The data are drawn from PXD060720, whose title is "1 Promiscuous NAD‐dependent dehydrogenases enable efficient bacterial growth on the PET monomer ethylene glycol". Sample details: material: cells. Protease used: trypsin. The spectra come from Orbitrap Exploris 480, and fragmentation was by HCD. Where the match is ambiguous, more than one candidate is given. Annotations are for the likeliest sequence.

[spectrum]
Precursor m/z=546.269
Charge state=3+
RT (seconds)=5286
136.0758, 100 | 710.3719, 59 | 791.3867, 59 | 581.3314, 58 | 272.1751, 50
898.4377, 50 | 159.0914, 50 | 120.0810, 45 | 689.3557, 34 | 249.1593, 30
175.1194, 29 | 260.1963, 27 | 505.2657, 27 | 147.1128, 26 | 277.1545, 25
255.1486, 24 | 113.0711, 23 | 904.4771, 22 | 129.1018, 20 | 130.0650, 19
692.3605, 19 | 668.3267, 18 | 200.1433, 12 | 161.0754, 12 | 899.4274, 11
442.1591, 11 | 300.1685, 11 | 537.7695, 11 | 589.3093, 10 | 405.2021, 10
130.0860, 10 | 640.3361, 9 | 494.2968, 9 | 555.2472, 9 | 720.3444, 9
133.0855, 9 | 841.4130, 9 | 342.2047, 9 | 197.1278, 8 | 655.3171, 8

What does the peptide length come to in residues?
The peptide is 14 residues long.

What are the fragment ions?
147.1128 is y(1) | 260.1963 is y(2) | 494.2968 is y(4) | 581.3314 is y(5) | 710.3719 is y(6) | 841.4130 is y(7) | 898.4377 is y(8) | 277.1545 is b(2) | 505.2657 is b(4) | 668.3267 is b(5) | 129.1018 is y(1)-H2O | 130.0860 is y(1)-NH3 | 692.3605 is y(6)-H2O | 249.1593 is a(2) | 640.3361 is a(5) | 342.2047 is int LID | 120.0810 is immonium F | 136.0758 is immonium Y

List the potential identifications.
1) YLIDYAGMESSFLK [99%]

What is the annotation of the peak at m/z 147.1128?
That's y(1) at m/z 147.1128, in other words the last residue (K), charge 1+.

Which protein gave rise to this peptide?
Extracellular solute-binding protein, family 5 (Pden_1248, A1B1F9), residues 316 to 329.

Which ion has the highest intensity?
At m/z 136.0758: immonium Y, corresponding to the immonium ion of tyrosine.